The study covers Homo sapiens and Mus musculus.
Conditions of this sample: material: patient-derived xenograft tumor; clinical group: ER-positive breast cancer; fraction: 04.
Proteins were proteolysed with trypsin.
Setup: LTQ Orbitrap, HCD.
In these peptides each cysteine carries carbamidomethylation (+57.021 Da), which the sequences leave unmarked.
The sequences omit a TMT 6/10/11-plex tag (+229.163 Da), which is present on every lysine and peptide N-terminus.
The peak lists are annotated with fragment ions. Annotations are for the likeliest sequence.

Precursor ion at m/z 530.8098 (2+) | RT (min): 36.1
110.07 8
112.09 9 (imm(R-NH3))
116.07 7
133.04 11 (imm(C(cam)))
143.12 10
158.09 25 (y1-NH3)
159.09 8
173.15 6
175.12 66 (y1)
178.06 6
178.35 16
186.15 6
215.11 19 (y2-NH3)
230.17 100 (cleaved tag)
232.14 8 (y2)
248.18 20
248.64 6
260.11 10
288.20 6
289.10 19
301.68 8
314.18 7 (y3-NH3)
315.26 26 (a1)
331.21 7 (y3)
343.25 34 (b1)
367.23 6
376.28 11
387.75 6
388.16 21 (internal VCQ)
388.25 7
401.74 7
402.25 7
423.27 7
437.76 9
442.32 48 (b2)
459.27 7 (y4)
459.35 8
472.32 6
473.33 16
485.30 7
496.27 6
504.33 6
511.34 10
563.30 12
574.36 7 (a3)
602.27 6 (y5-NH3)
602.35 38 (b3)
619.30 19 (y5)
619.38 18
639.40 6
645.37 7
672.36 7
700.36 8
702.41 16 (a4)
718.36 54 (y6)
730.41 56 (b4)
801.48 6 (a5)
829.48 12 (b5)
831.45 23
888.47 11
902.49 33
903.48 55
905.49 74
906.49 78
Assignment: IVCQVGR - confident
Mods: only the fixed ones
Elemental formula: C42[13C]4H82N13[15N]O12S
Precursor error: -1.1 ppm
Matched intensity: 51%
Source protein: Integrin alpha-V (ITGAV, P06756)
Position in protein: 912-918
Species: Homo sapiens
Residues the ladder does not order: none